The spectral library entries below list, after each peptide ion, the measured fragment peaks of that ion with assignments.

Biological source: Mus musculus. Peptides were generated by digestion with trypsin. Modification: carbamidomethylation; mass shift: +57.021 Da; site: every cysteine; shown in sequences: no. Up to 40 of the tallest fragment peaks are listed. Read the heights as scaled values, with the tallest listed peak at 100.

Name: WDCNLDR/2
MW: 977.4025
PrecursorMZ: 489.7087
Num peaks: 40
110.072 37
112.076 53
120.081 31
129.102 91
130.065 27
130.086 39
132.081 12
136.076 52
147.113 51
157.133 51
159.091 84 Imm-W
170.060 86
175.119 52 y1
185.128 39
187.143 11
200.139 30
203.121 24
226.118 12
228.133 19
234.144 22
285.086 27
285.155 13
290.146 12 y2
310.175 21
331.197 50
442.229 15
481.194 20 precursor-17(2+)
500.256 11
505.936 11
517.274 23 y4
543.283 15
575.267 11
580.305 14
677.302 61 y5
747.406 14
750.413 18
792.328 100 y6
793.368 38
821.451 12
864.412 17
Confidence: 0.99